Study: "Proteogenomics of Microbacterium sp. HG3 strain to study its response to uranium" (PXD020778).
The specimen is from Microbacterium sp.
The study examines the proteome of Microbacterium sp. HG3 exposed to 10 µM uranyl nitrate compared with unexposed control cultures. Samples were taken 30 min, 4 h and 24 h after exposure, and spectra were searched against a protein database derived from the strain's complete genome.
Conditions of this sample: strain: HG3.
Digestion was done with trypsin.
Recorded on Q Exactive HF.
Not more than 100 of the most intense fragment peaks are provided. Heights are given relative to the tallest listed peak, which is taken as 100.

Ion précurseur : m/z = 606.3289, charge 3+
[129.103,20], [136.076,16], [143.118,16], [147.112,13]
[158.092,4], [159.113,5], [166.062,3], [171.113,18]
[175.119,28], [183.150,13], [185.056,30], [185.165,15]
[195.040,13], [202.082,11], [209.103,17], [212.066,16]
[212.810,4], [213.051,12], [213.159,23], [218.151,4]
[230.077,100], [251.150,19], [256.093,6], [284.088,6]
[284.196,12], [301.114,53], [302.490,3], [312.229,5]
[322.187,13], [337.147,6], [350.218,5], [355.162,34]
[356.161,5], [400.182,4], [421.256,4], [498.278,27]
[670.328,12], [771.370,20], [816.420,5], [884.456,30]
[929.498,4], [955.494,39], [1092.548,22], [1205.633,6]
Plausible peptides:
- DNAVLVLHALTGDSHVR (highly likely, 85%)
- DNAVIVLHALTGDSHVR (less likely, 15%)
Modified residues: none
Elemental formula: C78H129N25O25
Calculated monoisotopic mass: 1815.9591 Da
Precursor mass error: +3.1 ppm
Explained intensity: 75%
Observed mass: 1815.965 Da
Order not shown by the fragments: D1-N2, L5-V6, G12-D13, S14-V16
Peak assignments for the first candidate:
143.12,internal AV-CO
158.09,y1-NH3
171.11,internal AV
175.12,y1
185.17,internal VL-CO
202.08,a2
209.10,internal HA
212.07,b2-H2O
213.05,b2-NH3
213.16,internal VL
230.08,b2
251.15,internal LH
284.09,b3-NH3
284.20,internal AVL
301.11,b3
312.23,internal VLV
322.19,internal LHA
350.22,internal VLH
400.18,b4
421.26,internal VLHA
498.28,y4
670.33,y6
771.37,y7
884.46,y8
955.49,y9
1092.55,y10
1205.63,y11